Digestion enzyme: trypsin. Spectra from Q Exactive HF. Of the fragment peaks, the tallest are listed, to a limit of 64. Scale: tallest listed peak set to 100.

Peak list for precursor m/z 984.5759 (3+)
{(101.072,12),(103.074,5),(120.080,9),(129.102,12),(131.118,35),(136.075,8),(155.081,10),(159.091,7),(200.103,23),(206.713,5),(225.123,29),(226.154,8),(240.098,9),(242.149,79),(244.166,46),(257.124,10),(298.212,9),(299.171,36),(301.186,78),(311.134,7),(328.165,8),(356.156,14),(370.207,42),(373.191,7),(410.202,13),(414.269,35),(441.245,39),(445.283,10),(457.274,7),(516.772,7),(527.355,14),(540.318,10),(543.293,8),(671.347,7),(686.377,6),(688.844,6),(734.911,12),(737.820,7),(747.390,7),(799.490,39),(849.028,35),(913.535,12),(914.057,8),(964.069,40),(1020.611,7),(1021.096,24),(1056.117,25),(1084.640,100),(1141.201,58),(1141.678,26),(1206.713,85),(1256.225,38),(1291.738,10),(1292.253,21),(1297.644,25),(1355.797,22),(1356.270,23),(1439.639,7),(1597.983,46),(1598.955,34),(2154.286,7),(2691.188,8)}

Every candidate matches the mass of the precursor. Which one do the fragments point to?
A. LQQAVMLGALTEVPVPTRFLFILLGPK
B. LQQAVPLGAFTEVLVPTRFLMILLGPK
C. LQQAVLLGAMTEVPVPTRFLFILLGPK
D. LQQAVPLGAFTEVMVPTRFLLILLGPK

A, sequence LQQAVMLGALTEVPVPTRFLFILLGPK.

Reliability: 99%
Annotation:
- immonium Q, 101.07
- immonium F, 120.08
- y_1-H2O, 129.10
- internal GP, 155.08
- internal QA, 200.10
- b_2-NH3, 225.12
- y_2-H2O, 226.15
- b_2, 242.15
- y_2, 244.17
- internal QQ, 257.12
- internal QAV, 299.17
- y_3, 301.19
- b_3, 370.21
- internal MLGA, 373.19
- y_4, 414.27
- b_4, 441.25
- y_5, 527.36
- b_5, 540.32
- b_6, 671.35
- y_14++, 799.49
- y_15++, 849.03
- y_16++, 913.54
- y_17++, 964.07
- y_18++, 1020.61
- y_19++, 1056.12
- y_20++, 1084.64
- y_21++, 1141.20
- y_22++, 1206.71
- y_23++, 1256.23
- y_24++, 1291.74
- y_25++, 1355.80
- y_14, 1597.98